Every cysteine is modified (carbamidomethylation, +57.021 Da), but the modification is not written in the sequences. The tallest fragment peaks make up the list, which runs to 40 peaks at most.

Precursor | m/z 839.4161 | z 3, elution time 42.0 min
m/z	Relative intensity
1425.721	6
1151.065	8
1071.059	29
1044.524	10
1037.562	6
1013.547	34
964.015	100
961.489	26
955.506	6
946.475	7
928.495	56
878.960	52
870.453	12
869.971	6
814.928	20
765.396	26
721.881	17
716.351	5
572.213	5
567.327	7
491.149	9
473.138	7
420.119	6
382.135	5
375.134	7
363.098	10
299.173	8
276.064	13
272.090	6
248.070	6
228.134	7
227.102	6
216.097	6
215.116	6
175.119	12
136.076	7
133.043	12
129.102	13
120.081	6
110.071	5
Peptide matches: {"AGSCDVAVQVSPRIDAAVQCSLGR": 0.90}
Modified residues: only the fixed ones; Chemical formula: C102H174N34O36S2; Bond coverage: 11 of 23; Neutral mass: 2515.226 Da
Identified fragments: 964.015 = y18 2+, 928.495 = y17 2+, 878.960 = y16 2+, 1013.547 = y19 2+, 1071.059 = y20 2+, 765.396 = y14 2+, 961.489 = y9, 814.928 = y15 2+, 721.881 = y13 2+, 276.064 = internal CD, 870.453 = y16-NH3 2+, 175.119 = y1, 133.043 = imm C(cam), 363.098 = internal SCD, 299.173 = internal AVQ, 1151.065 = y21 2+, 228.134 = internal VQ, 375.134 = internal CDV, 248.070 = internal SC, 215.116 = y2-NH3, 955.506 = y18-NH3 2+, 1425.721 = y13-NH3, 216.097 = b3, 420.119 = internal GSCD, 572.213 = b6-H2O

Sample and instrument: Sample details: run type: standard. Spectra were acquired by HCD fragmentation. Sample: chemically synthesised peptides.